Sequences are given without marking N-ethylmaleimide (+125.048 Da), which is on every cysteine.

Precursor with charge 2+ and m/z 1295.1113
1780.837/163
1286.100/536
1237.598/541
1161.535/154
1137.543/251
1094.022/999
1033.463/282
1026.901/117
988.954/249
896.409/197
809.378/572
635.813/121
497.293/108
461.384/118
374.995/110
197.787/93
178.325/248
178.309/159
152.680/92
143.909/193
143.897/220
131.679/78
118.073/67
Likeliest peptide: DSLSPLTASGGLNQSGAHSPYGETSR
Estimated probability: 0.90
Modified residues: none
Elemental formula: C107H169N33O42
Monoisotopic mass: 2588.2103 Da
Observed mass: 2588.208 Da
Order not shown by the fragments: S2-L3, P5-L6, T7-S15, G16-A17, P20-R26
Peak identities:
  809.378 y7
  896.409 y8
  988.954 y20^2
  1033.463 y9
  1094.022 y22^2
  1137.543 y23^2
  1161.535 y11
  1237.598 y25^2
  1286.100 parent-H2O^2
  1780.837 b19

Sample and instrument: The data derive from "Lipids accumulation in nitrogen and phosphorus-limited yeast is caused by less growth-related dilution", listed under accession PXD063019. Organisms in this study: Yarrowia lipolytica and Rhodotorula toruloides. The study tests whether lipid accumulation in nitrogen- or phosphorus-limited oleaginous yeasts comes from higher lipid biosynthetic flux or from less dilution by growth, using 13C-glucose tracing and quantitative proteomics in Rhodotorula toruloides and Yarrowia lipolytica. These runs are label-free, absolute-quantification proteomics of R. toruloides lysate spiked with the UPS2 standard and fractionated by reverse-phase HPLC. Experimental condition: strain: IFO0880; material: cells; method: label-free data-dependent acquisition, Orbitrap Fusion Lumos. Digestion enzyme: trypsin. MS/MS fragmentation: HCD.